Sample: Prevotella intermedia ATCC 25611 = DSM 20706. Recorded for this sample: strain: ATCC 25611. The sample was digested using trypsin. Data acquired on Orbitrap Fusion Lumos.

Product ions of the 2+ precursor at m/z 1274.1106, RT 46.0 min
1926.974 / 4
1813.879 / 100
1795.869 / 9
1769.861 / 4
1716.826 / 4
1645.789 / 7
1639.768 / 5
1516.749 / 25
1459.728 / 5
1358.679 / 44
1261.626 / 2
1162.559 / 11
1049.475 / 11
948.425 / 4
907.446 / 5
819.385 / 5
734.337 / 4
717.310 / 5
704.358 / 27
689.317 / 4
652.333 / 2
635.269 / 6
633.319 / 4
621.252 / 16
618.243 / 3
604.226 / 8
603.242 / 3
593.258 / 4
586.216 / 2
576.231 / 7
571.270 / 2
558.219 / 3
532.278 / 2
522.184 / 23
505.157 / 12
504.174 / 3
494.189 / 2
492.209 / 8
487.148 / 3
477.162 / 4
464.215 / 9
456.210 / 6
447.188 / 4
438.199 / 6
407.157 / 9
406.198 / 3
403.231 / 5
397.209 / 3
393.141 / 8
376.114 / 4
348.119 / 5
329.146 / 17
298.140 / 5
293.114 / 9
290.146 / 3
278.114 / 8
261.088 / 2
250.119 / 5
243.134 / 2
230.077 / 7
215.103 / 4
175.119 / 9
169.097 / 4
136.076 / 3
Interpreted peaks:
y17	1813.879
y12	1358.679
y6	704.358
y14	1516.749
internal-DNYE	522.184
b3	329.146
b5	621.252
y10	1162.559
y9	1049.475
internal-YE	293.114
y1	175.119
internal-NYE	407.157
a4	464.215
y17-H2O	1795.869
internal-DNY	393.141
internal-NY	278.114
b5-NH3	604.226
b4	492.209
internal-DN	230.077
y15	1645.789
internal-PAEGT	456.210
internal-PAE	298.140
y17²⁺	907.446
y7	819.385
y3	403.231
b6-NH3	717.310
y13	1459.728
internal-NY-CO	250.119
b2	215.103
y16	1716.826
y18	1926.974
y8	948.425
y5	633.319
a5	593.258
internal-PA	169.097
b6	734.337
internal-YEI	406.198
y2	290.146
immonium Y	136.076
b5-H2O	603.242
y11	1261.626
y4	532.278
internal-EI	243.134
Candidate sequences: {"VDNYEIPAEGTPVLTEDATEIDR": "99%"}
Elemental formula: C109H171N27O43; Theoretical neutral mass: 2546.2024 Da; Precursor mass error: +1.7 ppm; Intensity explained: 84%; Cleavages seen: 21 of 22; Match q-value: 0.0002; Taxon: Prevotella intermedia; Specificity: one end was not made by the enzyme; Residues the ladder does not order: V1-D2